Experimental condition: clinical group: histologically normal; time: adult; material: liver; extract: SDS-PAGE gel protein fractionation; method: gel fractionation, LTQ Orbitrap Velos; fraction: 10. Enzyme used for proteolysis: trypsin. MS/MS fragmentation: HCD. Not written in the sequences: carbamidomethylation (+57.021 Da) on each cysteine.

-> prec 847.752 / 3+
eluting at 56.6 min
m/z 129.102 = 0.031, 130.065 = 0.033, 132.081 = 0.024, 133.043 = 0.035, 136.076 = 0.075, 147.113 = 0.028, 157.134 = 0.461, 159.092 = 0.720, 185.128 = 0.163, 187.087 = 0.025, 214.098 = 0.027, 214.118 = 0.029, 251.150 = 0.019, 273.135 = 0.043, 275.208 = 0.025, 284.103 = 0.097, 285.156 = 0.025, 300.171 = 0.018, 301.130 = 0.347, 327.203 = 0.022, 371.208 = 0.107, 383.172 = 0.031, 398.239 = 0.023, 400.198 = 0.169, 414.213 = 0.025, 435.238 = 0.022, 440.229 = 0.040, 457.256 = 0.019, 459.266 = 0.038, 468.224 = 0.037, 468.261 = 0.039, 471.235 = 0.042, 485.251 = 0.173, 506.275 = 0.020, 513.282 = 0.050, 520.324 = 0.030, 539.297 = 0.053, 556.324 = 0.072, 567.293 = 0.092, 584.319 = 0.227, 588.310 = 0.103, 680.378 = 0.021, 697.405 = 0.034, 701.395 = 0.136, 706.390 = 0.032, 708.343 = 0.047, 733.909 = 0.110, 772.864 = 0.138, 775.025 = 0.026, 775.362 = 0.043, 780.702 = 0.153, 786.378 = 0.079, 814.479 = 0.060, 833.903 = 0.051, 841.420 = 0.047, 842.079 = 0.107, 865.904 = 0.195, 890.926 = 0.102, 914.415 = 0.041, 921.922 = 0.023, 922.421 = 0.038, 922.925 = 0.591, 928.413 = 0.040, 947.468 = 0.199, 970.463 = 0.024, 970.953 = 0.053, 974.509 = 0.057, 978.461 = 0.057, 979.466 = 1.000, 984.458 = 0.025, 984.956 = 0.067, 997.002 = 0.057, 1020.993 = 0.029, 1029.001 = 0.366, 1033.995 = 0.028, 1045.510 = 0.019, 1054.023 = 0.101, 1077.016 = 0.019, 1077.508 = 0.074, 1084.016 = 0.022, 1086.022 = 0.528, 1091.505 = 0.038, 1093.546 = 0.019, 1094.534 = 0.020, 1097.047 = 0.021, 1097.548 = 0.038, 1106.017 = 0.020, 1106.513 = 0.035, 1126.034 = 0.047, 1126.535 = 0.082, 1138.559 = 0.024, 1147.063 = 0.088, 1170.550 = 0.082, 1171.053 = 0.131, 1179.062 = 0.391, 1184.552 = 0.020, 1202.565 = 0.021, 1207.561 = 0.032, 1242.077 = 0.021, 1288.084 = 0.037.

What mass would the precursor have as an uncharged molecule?
Subtract 1.00728 from the m/z and multiply the result by 3: 2540.234 Da.

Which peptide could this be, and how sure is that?
1. AIWNVINWENVTERYM(+15.99)ACKK [very strong]

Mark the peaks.
147.113	y1
275.208	y2
435.238	y3
506.275	y4
1202.565	y9
708.343	y11²⁺
772.864	y12²⁺
865.904	y13²⁺
922.925	y14²⁺
979.466	y15²⁺
1029.001	y16²⁺
1086.022	y17²⁺
1179.062	y18²⁺
786.378	y18³⁺
185.128	b2
371.208	b3
485.251	b4
584.319	b5
697.405	b6
129.102	y1-H2O
1184.552	y9-H2O
833.903	y13-CH4SO²⁺
890.926	y14-CH4SO²⁺
914.415	y14-NH3²⁺
947.468	y15-CH4SO²⁺
970.463	y15-H2O²⁺
970.953	y15-NH3²⁺
997.002	y16-CH4SO²⁺
1054.023	y17-CH4SO²⁺
1077.016	y17-H2O²⁺
1077.508	y17-NH3²⁺
1147.063	y18-CH4SO²⁺
1170.550	y18-NH3²⁺
468.224	b4-NH3
567.293	b5-NH3
680.378	b6-NH3
157.134	a2
457.256	a4
556.324	a5
842.079	p-NH3³⁺
214.118	int(NV)
273.135	int(WN-CO)
300.171	int(IW)
301.130	int(WN)
327.203	int(NVI)
400.198	int(WNV)
414.213	int(IWN)
513.282	int(IWNV)
133.043	Imm-C(cam)
136.076	Imm-Y
159.092	Imm-W
1171.053	y18-NH3²⁺ iso1